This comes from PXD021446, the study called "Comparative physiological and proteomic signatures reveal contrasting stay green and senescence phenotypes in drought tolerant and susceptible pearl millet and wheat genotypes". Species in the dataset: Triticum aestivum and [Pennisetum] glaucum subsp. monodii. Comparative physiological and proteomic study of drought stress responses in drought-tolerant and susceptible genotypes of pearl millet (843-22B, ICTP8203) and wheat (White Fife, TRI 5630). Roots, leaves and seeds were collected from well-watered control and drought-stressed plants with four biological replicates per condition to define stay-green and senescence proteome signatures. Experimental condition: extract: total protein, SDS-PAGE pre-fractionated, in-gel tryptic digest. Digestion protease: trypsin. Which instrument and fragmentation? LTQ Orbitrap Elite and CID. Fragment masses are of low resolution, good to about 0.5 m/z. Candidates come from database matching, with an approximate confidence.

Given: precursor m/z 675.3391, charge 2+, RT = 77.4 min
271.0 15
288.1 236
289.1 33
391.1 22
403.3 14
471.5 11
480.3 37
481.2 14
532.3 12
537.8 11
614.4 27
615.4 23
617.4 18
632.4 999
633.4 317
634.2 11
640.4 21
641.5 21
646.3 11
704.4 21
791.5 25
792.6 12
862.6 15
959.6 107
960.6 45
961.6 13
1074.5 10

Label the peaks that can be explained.
mz,ion
288.1,y(2)
391.1,b(4)
480.3,y(9)++
617.4,y(5)
646.3,b(7)
704.4,y(6)
791.5,y(7)
792.6,y(7) isotope
959.6,y(9)
960.6,y(9) isotope

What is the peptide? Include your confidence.
AGFDPASSSLEIR [99%]

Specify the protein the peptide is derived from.
pyridoxal kinase (LOC123119489, A0A3B6MJZ5, Triticum aestivum), residues 325 to 337.